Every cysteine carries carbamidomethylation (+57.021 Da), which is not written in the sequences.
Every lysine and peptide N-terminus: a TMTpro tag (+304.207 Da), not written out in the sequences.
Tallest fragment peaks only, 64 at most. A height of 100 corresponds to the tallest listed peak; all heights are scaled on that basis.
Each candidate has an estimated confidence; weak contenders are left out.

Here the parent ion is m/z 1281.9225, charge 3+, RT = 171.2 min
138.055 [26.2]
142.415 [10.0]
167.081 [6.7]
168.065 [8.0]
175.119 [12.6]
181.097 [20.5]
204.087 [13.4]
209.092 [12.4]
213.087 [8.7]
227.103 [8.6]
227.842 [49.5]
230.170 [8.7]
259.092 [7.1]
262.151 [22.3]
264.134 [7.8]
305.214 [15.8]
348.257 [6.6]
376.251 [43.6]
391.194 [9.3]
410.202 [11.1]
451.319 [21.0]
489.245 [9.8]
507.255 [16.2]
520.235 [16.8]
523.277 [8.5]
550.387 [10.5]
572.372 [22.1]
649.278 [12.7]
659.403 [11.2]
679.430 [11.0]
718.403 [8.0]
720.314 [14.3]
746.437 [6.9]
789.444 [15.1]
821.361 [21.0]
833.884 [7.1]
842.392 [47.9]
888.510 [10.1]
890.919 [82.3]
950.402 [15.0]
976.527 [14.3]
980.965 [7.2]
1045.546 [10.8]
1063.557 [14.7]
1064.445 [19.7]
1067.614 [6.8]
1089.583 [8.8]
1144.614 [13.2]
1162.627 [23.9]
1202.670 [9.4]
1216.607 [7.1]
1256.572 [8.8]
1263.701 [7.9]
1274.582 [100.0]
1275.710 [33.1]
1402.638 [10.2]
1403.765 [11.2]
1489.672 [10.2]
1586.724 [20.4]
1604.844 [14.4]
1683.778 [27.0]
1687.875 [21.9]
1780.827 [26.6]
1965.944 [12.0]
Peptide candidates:
#1 APVSSTESVIQSNT[Phospho]PT[Phospho]PPPSQPLNETAEEESR, probability 90%
#2 APVSSTESVIQS[Phospho]NTPT[Phospho]PPPSQPLNETAEEESR, probability 10%
These differ only in where the modification sits.
PTMs: phosphorylation on T14 and phosphorylation on T16; Calculated monoisotopic mass: 3842.7461 Da; Precursor error: -0.1 ppm; Bonds covered: 25 of 31; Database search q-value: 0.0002; Protein's organism: Homo sapiens; Neutral mass: 3842.746 Da; Order not shown by the fragments: P2-V3, T6-E7, S12-N13, T14-T16, P22-L23
Ion assignments under the best match:
175.119,y1
259.092,int(EE)
262.151,y2
305.214,cleaved tag
348.257,a1
376.251,b1
391.194,y3
410.202,int(PPSQ)
507.255,int(PPPSQ)
520.235,y4
572.372,b3
649.278,y5
659.403,b4
720.314,y6
746.437,b5
821.361,y7
833.884,y15-NH3 2+
842.392,y15 2+
890.919,y16 2+
950.402,y8
976.527,b7
980.965,y18-H3PO4 2+
1045.546,b8-H2O
1063.557,b8
1064.445,y9
1144.614,b9-H2O
1162.627,b9
1256.572,y11-H2O
1274.582,y11
1275.710,b10
1402.638,y12
1403.765,b11
1489.672,y13
1586.724,y14
1604.844,b13
1683.778,y15
1687.875,b14-H3PO4
1780.827,y16
1965.944,b16-H3PO4

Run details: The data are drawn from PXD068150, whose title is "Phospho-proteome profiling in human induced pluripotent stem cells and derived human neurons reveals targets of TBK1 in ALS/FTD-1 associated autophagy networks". The analysed material came from Homo sapiens. Enzymatic digestion was performed using trypsin. Fragmented using HCD.